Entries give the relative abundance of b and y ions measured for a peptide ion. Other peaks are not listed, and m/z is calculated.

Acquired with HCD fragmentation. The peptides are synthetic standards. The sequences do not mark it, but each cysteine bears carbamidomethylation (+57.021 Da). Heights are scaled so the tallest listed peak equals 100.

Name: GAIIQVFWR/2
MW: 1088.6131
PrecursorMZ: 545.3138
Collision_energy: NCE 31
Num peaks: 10
175.119 63 y(1)
242.150 56 b(3)
355.234 8 b(4)
361.198 15 y(2)
424.742 3 y(6)++
508.267 29 y(3)
607.335 47 y(4)
735.394 100 y(5)
848.478 66 y(6)
961.562 7 y(7)

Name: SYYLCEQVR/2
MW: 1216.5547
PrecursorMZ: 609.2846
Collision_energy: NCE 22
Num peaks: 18
175.119 13 y(1)
251.103 66 b(2)
274.187 7 y(2)
346.163 4 y(5)++
402.246 10 y(3)
402.705 4 y(6)++
414.166 67 b(3)
484.237 96 y(7)++
527.250 15 b(4)
531.289 24 y(4)
565.769 8 y(8)++
687.281 4 b(5)
691.319 100 y(5)
804.403 81 y(6)
816.323 2 b(6)
944.382 2 b(7)
967.467 94 y(7)
1043.450 4 b(8)

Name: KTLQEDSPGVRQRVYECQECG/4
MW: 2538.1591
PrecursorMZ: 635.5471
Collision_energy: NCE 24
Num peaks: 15
230.150 1 b(2)
236.070 18 y(2)
343.234 1 b(3)
358.185 1 b(6)++
365.113 1 y(3)
401.701 1 b(7)++
471.293 1 b(4)
586.648 1 b(15)+++
629.662 5 b(16)+++
683.006 8 b(17)+++
715.362 2 b(6)
725.692 31 b(18)+++
768.706 100 b(19)+++
802.394 1 b(7)
822.050 7 b(20)+++

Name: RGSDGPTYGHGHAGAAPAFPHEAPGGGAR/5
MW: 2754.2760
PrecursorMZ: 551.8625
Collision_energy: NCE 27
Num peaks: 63
175.119 1 y(1)
237.109 1 b(5)++
246.156 1 y(2)
257.640 11 y(6)++
285.635 3 b(6)++
293.159 1 y(7)++
336.159 7 b(7)++
360.199 1 y(4)
408.183 8 b(12)+++
416.189 20 b(4)
417.220 3 y(5)
421.879 33 y(13)+++
426.210 13 y(9)++
431.862 4 b(13)+++
445.558 4 y(14)+++
450.869 35 b(14)+++
473.210 49 b(5)
474.548 55 b(15)+++
474.736 43 y(10)++
488.244 2 y(16)+++
498.227 36 b(16)+++
514.273 47 y(6)
514.731 2 b(10)++
530.578 2 b(17)+++
548.270 58 y(11)++
554.257 8 b(18)+++
557.610 1 y(18)+++
570.263 1 b(6)
576.617 4 y(19)+++
583.789 11 y(12)++
585.310 22 y(7)
603.280 4 b(19)+++
611.771 21 b(12)++
622.303 11 y(20)+++
632.315 100 y(13)++
635.631 1 b(20)+++
641.310 36 y(21)+++
647.290 5 b(13)++
667.834 10 y(14)++
671.311 20 b(7)
675.800 10 b(14)++
681.317 1 b(21)+++
695.665 36 y(22)+++
703.352 7 y(15)++
711.319 30 b(15)++
714.353 19 y(8)
724.332 3 b(22)+++
729.347 19 y(23)+++
731.863 11 y(16)++
746.837 34 b(16)++
748.011 3 b(23)+++
761.698 1 y(24)+++
767.381 5 y(17)++
830.882 6 b(18)++
834.374 2 b(8)
835.911 2 y(18)++
851.412 5 y(9)
864.422 3 y(19)++
891.396 2 b(9)
904.417 2 b(19)++
948.465 15 y(10)
1028.454 1 b(10)
1085.476 1 b(11)

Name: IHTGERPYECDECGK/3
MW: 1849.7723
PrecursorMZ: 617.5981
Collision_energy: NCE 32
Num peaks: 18
147.113 4 y(1)
204.134 10 y(2)
251.150 40 b(2)
352.198 3 b(3)
364.165 11 y(3)
493.208 8 y(4)
579.216 1 y(9)++
608.234 2 y(5)
657.266 2 y(10)++
679.793 1 b(11)++
744.315 1 b(12)++
750.298 23 y(12)++
768.265 4 y(6)
800.822 100 y(13)++
852.841 1 b(14)++
869.351 7 y(14)++
897.308 2 y(7)
1157.424 4 y(9)

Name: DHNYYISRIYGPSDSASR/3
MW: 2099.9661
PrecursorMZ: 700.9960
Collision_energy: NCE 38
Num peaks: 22
175.119 25 y(1)
253.093 100 b(2)
262.151 2 y(2)
333.188 2 y(3)
360.170 2 y(7)++
367.136 25 b(3)
420.220 51 y(4)
525.244 4 b(8)++
530.199 7 b(4)
535.247 3 y(5)
604.805 3 y(11)++
622.279 6 y(6)
648.321 11 y(12)++
693.263 3 b(5)
704.863 19 y(13)++
719.332 9 y(7)
776.353 21 y(8)
786.394 30 y(14)++
867.926 41 y(15)++
924.947 62 y(16)++
939.417 19 y(9)
1052.501 9 y(10)